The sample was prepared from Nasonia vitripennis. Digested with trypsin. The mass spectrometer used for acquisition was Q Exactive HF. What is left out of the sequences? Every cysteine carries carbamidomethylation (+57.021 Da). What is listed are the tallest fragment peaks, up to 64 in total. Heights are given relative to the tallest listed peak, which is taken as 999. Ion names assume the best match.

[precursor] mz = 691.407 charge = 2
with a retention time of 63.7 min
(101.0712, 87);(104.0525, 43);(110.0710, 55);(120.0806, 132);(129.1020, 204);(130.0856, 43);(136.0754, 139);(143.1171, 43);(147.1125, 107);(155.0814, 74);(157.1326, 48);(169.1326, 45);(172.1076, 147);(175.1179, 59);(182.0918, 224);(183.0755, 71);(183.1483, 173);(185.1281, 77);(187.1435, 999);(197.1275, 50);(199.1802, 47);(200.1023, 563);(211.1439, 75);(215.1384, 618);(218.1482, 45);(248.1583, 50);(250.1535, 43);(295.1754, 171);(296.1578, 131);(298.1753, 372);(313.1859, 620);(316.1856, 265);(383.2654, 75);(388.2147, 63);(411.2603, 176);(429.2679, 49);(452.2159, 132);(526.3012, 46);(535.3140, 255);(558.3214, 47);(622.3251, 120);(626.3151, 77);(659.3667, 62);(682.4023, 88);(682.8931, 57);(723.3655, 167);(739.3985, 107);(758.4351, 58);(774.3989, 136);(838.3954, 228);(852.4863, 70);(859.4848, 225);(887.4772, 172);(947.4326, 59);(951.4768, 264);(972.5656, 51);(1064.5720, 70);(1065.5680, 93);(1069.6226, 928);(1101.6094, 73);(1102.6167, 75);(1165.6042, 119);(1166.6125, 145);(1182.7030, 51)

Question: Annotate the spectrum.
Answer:
mz,ion
101.0712,a1+
129.1020,y1-H2O+
130.0856,y1-NH3+
147.1125,y1+
172.1076,a2+
182.0918,b2-H2O+
183.0755,b2-NH3+
200.1023,b2+
218.1482,y2+
295.1754,b3-H2O+
296.1578,b3-NH3+
313.1859,b3+
535.3140,y10++
626.3151,internal PITNAE
682.4023,p-H2O++
682.8931,p-NH3++
758.4351,y7+
859.4848,y8+
972.5656,y9+
1069.6226,y10+
1182.7030,y11+

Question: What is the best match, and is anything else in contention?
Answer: QAIPITNAELLAK, 0.99
Likely interfering peptide: TLTIIDTGIGM(ox)TK (2+, m/z 690.38): b2+ 215.1384, y2+ 248.1583, b3+ 316.1856, b4+ 429.2679, y4+ 452.2159, y7+ 723.3655, y8+ 838.3954, y9+ 951.4768, y11+ 1165.6042